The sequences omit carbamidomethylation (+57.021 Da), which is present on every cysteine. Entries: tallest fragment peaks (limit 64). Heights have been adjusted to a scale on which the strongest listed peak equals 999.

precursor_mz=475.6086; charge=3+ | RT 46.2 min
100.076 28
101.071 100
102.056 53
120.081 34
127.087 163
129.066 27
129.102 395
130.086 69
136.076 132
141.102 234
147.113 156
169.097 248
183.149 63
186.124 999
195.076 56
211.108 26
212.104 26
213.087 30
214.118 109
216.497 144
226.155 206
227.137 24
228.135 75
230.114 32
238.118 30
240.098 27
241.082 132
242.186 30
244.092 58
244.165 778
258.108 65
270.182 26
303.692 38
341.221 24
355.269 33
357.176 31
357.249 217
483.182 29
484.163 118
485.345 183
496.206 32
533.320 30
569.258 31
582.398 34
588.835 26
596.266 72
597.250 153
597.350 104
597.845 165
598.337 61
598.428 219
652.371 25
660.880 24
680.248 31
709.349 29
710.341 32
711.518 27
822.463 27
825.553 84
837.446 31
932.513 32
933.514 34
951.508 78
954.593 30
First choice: NVQEENIIKLPK (0.99)
Formula: C63H109N17O20; Precursor mass error: +0.3 ppm; Backbone bonds with an ion: 9 of 11; Observed mass: 1423.804 Da
Matched peaks: immonium Q = 101.071; immonium E = 102.056; y1-H2O = 129.102; y1-NH3 = 130.086; y1 = 147.113; a2 = 186.124; b2 = 214.118; y2-H2O = 226.155; y2-NH3 = 227.137; int. VQ = 228.135; int. QE-CO = 230.114; int. QE-H2O = 240.098; int. IK = 242.186; int. EN = 244.092; y2 = 244.165; int. QE = 258.108; int. IIK = 355.269; int. VQE = 357.176; y3 = 357.249; y4 = 485.345; y9-H2O^2+ = 533.320; y10-H2O^2+ = 597.350; y10-NH3^2+ = 597.845; y5 = 598.428; y6 = 711.518; y7 = 825.553; y8 = 954.593

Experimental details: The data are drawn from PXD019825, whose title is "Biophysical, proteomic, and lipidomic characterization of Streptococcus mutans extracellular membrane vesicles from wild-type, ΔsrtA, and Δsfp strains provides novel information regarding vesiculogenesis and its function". Derived from Streptococcus mutans serotype C. Recorded for this sample: material: cytoplasmic membrane; medium: Terleckyj defined medium; genotype: sfp deletion. The protease here was trypsin. The mass spectrometer used for acquisition was Q Exactive HF.